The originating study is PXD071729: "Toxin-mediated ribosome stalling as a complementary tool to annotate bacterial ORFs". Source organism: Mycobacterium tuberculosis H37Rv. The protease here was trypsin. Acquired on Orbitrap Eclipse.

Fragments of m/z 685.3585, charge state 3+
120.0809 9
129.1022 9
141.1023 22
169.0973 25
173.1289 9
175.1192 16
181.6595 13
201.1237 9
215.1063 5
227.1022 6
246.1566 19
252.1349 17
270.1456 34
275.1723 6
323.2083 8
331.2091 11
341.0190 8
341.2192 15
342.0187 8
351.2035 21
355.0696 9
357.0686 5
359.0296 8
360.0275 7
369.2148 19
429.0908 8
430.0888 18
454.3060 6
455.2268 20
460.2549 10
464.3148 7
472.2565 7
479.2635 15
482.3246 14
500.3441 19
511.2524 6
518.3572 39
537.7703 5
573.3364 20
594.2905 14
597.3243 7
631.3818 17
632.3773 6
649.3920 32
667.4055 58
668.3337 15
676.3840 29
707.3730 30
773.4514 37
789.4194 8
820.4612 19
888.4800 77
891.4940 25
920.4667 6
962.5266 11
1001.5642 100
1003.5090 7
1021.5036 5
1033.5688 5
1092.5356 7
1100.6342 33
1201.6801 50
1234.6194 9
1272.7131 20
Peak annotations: 120.08 (Imm-F), 129.10 (y1-H2O), 201.12 (y2-NH3), 275.17 (y3), 460.25 (b4), 479.26 (y5), 511.25 (b9^2), 537.77 (b10-H2O^2), 573.34 (b5), 594.29 (y6), 707.37 (y7), 789.42 (b7), 820.46 (y8), 891.49 (y9), 920.47 (b8), 962.53 (y10), 1003.51 (b9-H2O), 1021.50 (b9), 1033.57 (y11), 1092.54 (b10), 1234.62 (b12)
Interpretation: KYAPISEMTAAAILDGFGAK
Match confidence: high
Chemical formula: C93H148N22O28S | Bond coverage: 12 of 19 | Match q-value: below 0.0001 | Protein: Uncharacterized protein Rv2658c (Rv2658c, P9WL47) | Organism: Mycobacterium tuberculosis | Observed mass: 2053.054 Da | Residues whose order the peaks leave open: K1-P4, S6-E7, G16-F17, G18-K20